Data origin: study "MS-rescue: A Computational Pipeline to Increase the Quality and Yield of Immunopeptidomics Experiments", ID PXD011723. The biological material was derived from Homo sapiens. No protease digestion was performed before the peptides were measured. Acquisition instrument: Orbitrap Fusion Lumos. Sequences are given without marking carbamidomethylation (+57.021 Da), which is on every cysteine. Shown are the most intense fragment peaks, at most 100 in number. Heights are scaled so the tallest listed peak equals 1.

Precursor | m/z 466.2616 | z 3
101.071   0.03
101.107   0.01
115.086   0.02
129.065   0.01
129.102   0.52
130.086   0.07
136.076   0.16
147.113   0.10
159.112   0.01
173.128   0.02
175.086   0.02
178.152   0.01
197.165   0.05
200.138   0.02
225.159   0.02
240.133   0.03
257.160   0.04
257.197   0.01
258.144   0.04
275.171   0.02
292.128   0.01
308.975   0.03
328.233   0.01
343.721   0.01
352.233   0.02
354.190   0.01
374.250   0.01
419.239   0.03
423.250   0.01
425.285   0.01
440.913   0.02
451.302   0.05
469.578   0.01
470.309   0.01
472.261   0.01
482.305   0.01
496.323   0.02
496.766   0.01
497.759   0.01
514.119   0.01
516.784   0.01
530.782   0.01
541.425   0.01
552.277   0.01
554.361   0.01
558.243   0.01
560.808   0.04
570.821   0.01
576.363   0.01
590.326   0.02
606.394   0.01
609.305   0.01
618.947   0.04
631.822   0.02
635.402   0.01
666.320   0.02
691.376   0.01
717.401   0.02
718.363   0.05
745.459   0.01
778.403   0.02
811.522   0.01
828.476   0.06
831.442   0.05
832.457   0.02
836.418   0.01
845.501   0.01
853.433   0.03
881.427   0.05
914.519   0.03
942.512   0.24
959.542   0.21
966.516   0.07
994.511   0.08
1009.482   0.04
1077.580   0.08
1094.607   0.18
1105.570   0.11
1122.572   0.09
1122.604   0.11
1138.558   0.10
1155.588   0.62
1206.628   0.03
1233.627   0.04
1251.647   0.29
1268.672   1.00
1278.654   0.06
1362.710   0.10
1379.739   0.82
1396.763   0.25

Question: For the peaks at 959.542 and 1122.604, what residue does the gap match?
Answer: That is a gap of 163.062, so it matches tyrosine (Y) (residue mass 163.063).

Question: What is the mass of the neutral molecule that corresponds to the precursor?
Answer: The calculation (m/z − 1.00728) × 3 returns 1395.763 Da.

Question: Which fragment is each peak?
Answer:
- 147.113: y1
- 275.171: y2
- 552.277: y4
- 666.320: y5
- 836.418: y7
- 496.766: y8²⁺
- 1155.588: y9
- 1268.672: y10
- 845.501: b7
- 423.250: b7²⁺
- 959.542: b8
- 1122.604: b9
- 129.102: y1-H2O
- 130.086: y1-NH3
- 257.160: y2-H2O
- 258.144: y2-NH3
- 1138.558: y9-NH3
- 1251.647: y10-NH3
- 225.159: b2-NH3
- 828.476: b7-NH3
- 942.512: b8-NH3
- 1105.570: b9-NH3
- 1233.627: b10-NH3
- 101.107: a1
- 1094.607: a9
- 1396.763: p
- 292.128: int YQ
- 101.071: Q immonium
- 136.076: Y immonium

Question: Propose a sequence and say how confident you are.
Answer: KIYRGINNYQK (0.99)